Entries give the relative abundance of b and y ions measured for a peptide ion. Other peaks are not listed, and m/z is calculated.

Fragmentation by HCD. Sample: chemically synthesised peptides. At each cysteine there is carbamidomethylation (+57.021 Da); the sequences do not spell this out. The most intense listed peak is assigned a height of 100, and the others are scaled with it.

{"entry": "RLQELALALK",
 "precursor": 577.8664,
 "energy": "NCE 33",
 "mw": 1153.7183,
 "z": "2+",
 "mz_values": [147.113,260.197,320.692,331.234,356.211,398.251,412.753,444.318,448.272,527.294,640.378,711.415,824.499,895.536,1008.620],
 "intensity_values": [53,35,5,12,14,3,10,4,2,8,8,49,50,100,41],
 "annotation": ["y1","y2","b5^2","y3","b6^2","b3","b7^2","y4","b8^2","b4","b5","b6","b7","b8","b9"]}

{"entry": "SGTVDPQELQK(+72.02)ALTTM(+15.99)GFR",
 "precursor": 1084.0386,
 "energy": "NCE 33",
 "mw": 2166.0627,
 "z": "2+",
 "mz_values": [145.061,175.119,246.108,322.187,345.177,379.209,460.204,526.244,627.292,685.315,728.340,805.914,814.358,821.420,841.424,854.440,912.461,923.449,927.442,1055.500,1112.577,1240.635,1255.616,1326.654,1353.719,1439.738,1482.762,1610.821,1707.873,1822.900],
 "intensity_values": [4,23,64,5,9,32,24,21,34,13,73,3,22,4,67,43,100,1,15,8,77,74,5,3,58,2,40,9,42,10],
 "annotation": ["b2","y1","b3","y2","b4","y3","b5","y4","y5","b7","y6","y13^2","b8","b15^2","y7","y14^2","y8","b17^2","b9","b10","y9","y10","b11","b12","y11","b13","y12","y13","y14","y15"]}

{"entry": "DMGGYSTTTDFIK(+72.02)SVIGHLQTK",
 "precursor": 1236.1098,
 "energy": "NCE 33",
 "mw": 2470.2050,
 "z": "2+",
 "mz_values": [248.160,361.118,489.303,626.362,683.383,796.468,1182.684],
 "intensity_values": [31,29,33,34,100,66,57],
 "annotation": ["y2","b4","y4","y5","y6","y7","y10"]}

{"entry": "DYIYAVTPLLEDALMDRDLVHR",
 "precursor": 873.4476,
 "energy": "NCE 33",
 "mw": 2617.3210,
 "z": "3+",
 "mz_values": [175.119,279.098,312.178,392.182,398.233,524.330,555.245,613.327,626.282,639.357,670.841,735.362,791.904,795.458,896.972,947.496,997.030,1032.549,1114.081,1170.623,1225.647,1469.717],
 "intensity_values": [100,88,6,33,4,23,9,42,8,5,8,4,4,14,60,57,67,69,91,10,6,4],
 "annotation": ["y1","b2","y2","b3","y6^2","y4","b4","y10^2","b5","y5","y11^2","y12^2","y13^2","y6","y15^2","y16^2","y17^2","y18^2","y19^2","y20^2","y10","y12"]}

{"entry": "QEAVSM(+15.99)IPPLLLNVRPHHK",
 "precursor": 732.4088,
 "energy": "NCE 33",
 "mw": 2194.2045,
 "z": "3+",
 "mz_values": [147.113,258.108,284.172,329.146,428.214,518.283,662.404,710.930,767.472,884.506,887.496,1000.580,1113.664,1323.801,1420.854],
 "intensity_values": [11,13,5,14,4,5,11,100,5,6,9,10,7,15,29],
 "annotation": ["y1","b2","y2","b3","b4","y4","y11^2","y12^2","y13^2","y15^2","y7","y8","y9","y11","y12"]}

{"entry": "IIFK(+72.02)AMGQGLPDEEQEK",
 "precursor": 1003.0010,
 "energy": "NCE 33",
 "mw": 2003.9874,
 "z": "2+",
 "mz_values": [147.113,227.175,276.155,374.244,404.214,533.257,574.360,645.397,662.299,874.379,987.463,1018.539,1044.484,1229.564,1360.605,1431.642],
 "intensity_values": [10,23,3,6,7,9,9,11,22,100,8,6,28,31,20,23],
 "annotation": ["y1","b2","y2","b3","y3","y4","b4","b5","y5","y7","y8","b9","y9","y11","y12","y13"]}

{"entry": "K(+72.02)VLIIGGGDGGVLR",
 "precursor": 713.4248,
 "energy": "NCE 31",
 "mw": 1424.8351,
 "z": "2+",
 "mz_values": [175.119,288.203,300.192,413.276,450.749,501.314,520.293,526.360,673.363,730.384,787.406,900.490,925.535,1013.574,1126.658],
 "intensity_values": [50,10,100,54,4,25,4,15,6,5,50,58,1,32,35],
 "annotation": ["y1","y2","b2","b3","y10^2","y5","b11^2","b4","y7","y8","y9","y10","b9","y11","y12"]}

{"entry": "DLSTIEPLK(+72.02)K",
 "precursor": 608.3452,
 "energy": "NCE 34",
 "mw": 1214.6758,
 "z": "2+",
 "mz_values": [147.113,229.118,316.150,347.229,400.250,417.198,460.313,557.366,659.325,686.408,799.492,900.540,987.572],
 "intensity_values": [9,41,16,31,1,3,7,100,1,22,22,17,55],
 "annotation": ["y1","b2","b3","y2","y6^2","b4","y3","y4","b6","y5","y6","y7","y8"]}

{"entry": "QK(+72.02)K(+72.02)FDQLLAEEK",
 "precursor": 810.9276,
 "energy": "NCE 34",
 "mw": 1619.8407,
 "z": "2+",
 "mz_values": [147.113,276.155,329.182,405.198,460.230,476.235,516.772,529.298,589.319,676.366,702.403,746.898,791.393,830.462,919.452,945.489,1032.536,1092.557,1292.673,1474.742],
 "intensity_values": [32,58,53,32,4,100,2,22,53,5,30,3,15,22,7,51,5,83,50,2],
 "annotation": ["y1","y2","b2","y3","b6^2","y4","b7^2","b3","y5","b4","y6","y11^2","b5","y7","b6","y8","b7","y9","y10","b11"]}

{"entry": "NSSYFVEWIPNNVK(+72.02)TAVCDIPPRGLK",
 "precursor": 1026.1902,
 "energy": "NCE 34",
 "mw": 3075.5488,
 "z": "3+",
 "mz_values": [147.113,202.082,599.246,667.425,780.509],
 "intensity_values": [34,30,13,100,62],
 "annotation": ["y1","b2","b5","y6","y7"]}

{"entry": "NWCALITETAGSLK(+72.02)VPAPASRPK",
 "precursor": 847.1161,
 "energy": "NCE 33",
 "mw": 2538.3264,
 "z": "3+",
 "mz_values": [147.113,244.166,301.130,328.198,400.267,412.243,655.389,726.426,776.446,823.478,891.491,922.547,948.033,1122.663,1235.747,1379.801],
 "intensity_values": [7,6,14,6,3,3,13,5,4,100,5,18,5,17,8,9],
 "annotation": ["y1","y2","b2","y6^2","y3","y8^2","y6","y7","y15^2","y8","y17^2","y9","y18^2","y10","y11","y13"]}